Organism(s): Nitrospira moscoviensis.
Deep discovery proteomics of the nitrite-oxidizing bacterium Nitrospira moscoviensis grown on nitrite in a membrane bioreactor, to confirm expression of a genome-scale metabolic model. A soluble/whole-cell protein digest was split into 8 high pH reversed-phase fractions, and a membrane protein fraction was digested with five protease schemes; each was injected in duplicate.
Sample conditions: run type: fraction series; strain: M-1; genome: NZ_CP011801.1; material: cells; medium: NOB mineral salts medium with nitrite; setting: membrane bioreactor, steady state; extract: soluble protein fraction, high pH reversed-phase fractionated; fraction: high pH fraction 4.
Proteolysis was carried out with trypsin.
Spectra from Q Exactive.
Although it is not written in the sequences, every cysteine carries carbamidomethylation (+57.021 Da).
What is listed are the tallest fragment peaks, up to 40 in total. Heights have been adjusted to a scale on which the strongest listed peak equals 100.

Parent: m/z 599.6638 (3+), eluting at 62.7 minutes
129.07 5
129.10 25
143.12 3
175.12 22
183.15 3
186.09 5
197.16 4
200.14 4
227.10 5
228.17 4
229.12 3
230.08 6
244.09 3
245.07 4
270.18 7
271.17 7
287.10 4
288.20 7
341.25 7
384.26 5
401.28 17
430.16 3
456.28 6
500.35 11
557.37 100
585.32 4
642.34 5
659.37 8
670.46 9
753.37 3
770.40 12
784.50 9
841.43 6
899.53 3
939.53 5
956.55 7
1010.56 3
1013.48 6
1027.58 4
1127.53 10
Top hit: KVLDEGQAGDNIGVLLR, firm
Elemental formula: C77H133N23O26; Explained intensity: 86%; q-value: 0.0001; Source protein: Elongation factor Tu (tufB, A0A0K2G9S8); Position in protein: 271-287; Protein's organism: Nitrospira moscoviensis; Observed mass: 1795.970 Da; Order not fixed by the main ion series: K1-V2
Assigned peaks: 175.12 = y1, 288.20 = y2, 401.28 = y3, 500.35 = y4, 557.37 = y5, 670.46 = y6, 784.50 = y7, 899.53 = y8, 956.55 = y9, 1027.58 = y10, 228.17 = b2, 341.25 = b3, 456.28 = b4, 585.32 = b5, 642.34 = b6, 770.40 = b7, 841.43 = b8, 1013.48 = b10, 1127.53 = b11, 271.17 = y2-NH3, 384.26 = y3-NH3, 939.53 = y9-NH3, 1010.56 = y10-NH3, 753.37 = b7-NH3, 129.07 = internal-AG, 186.09 = internal-GQ, 229.12 = internal-LD, 230.08 = internal-DN, 244.09 = internal-AGD, 245.07 = internal-DE, 270.18 = internal-IGV, 287.10 = internal-GDN, 430.16 = internal-DEGQ